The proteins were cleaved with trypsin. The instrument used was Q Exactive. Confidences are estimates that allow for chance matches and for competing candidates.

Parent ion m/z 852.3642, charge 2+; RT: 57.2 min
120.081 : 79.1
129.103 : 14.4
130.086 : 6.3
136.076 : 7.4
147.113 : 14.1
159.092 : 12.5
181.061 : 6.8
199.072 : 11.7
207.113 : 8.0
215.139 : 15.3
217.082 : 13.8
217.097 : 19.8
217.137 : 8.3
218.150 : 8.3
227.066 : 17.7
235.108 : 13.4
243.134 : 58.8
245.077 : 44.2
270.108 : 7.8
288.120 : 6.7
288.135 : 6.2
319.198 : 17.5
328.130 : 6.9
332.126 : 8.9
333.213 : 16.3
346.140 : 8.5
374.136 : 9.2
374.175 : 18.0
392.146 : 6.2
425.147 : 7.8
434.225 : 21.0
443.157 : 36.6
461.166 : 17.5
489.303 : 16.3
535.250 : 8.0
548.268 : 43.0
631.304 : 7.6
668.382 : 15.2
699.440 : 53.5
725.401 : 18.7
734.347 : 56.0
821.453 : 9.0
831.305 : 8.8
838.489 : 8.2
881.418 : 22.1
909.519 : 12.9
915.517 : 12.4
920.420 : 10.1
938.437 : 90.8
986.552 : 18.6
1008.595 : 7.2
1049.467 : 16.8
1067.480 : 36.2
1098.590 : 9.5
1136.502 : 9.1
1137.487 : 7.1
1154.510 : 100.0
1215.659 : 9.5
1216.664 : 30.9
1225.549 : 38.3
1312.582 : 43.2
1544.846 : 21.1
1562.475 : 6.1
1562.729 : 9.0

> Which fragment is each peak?
| m/z | ion |
|---|---|
| 147.113 | y1 |
| 218.150 | y2 |
| 319.198 | y3 |
| 434.225 | y4 |
| 548.268 | y5 |
| 734.347 | y6 |
| 881.418 | y7 |
| 938.437 | y8 |
| 1067.480 | y9 |
| 1154.510 | y10 |
| 1225.549 | y11 |
| 1312.582 | y12 |
| 245.077 | b2 |
| 392.146 | b3 |
| 129.103 | y1-H2O |
| 130.086 | y1-NH3 |
| 920.420 | y8-H2O |
| 1049.467 | y9-H2O |
| 1136.502 | y10-H2O |
| 1137.487 | y10-NH3 |
| 227.066 | b2-H2O |
| 374.136 | b3-H2O |
| 461.166 | b4-H2O |
| 217.082 | a2 |
| 207.113 | int(FS-CO) |
| 217.097 | int(FS-H2O) |
| 235.108 | int(FS) |
| 270.108 | int(ASE-H2O) |
| 288.120 | int(ASE) |
| 120.081 | imm F |
| 159.092 | imm W |

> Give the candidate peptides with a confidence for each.
1. EDFSASEGFWNDTAK, probability 99%
Another precursor seems to contribute: LEMITQATDPIGVSVK (2+, m/z 851.46): b2 243.134, y3 333.213, b3 374.175, y5 489.303, y7 699.440, y9 915.517, y10 986.552, y12 1215.659